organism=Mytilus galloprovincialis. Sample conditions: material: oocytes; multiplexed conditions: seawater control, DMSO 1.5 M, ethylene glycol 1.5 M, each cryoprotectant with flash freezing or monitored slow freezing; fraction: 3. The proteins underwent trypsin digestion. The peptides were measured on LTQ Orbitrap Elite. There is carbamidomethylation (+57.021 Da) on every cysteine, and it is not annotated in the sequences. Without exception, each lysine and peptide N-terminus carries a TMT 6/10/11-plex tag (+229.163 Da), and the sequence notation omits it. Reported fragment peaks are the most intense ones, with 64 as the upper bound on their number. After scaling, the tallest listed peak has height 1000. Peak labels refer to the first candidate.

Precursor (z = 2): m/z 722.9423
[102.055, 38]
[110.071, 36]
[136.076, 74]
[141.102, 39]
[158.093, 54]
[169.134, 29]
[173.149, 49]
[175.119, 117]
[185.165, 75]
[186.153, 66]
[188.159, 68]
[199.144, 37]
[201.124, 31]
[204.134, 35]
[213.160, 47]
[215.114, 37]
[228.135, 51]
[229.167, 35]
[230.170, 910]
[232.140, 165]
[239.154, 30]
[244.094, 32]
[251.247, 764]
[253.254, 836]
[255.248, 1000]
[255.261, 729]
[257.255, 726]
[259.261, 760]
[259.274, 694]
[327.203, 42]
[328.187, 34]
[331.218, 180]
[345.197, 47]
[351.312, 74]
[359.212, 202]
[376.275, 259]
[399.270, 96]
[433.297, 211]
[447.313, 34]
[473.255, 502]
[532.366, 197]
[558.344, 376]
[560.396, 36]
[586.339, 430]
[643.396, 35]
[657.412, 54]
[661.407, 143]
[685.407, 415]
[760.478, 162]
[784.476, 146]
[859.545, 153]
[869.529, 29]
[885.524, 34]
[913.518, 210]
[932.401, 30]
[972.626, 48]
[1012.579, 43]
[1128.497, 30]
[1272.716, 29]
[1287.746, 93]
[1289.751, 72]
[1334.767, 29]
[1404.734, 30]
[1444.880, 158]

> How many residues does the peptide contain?
Its length is 9 residues.

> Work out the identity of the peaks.
102.055 immonium E | 230.170 intact tag | 327.203 internal-NIV | 328.187 internal-VVE | 331.218 a(1) | 359.212 b(1) | 376.275 y(1) | 433.297 y(2) | 473.255 b(2) | 532.366 y(3) | 558.344 a(3) | 586.339 b(3) | 643.396 y(4)-18 | 657.412 a(4) | 661.407 y(4) | 685.407 b(4) | 760.478 y(5) | 784.476 b(5) | 859.545 y(6) | 885.524 a(6) | 913.518 b(6) | 972.626 y(7) | 1012.579 b(7) | 1444.880 parent

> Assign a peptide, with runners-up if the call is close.
ENIVVEVGK
Posterior probability: 99%
Next best: none found

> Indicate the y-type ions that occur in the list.
y1, y2, y3, y4, y5, y6 and y7.

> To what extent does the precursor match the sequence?
Using the theoretical m/z of 722.9424, one obtains an error of -0.2 ppm.

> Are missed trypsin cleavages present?
No.

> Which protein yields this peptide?
G-protein coupled receptors family 2 profile 2 domain-containing protein (MGAL_10B036646, A0A8B6GVY5), residues 120 to 128.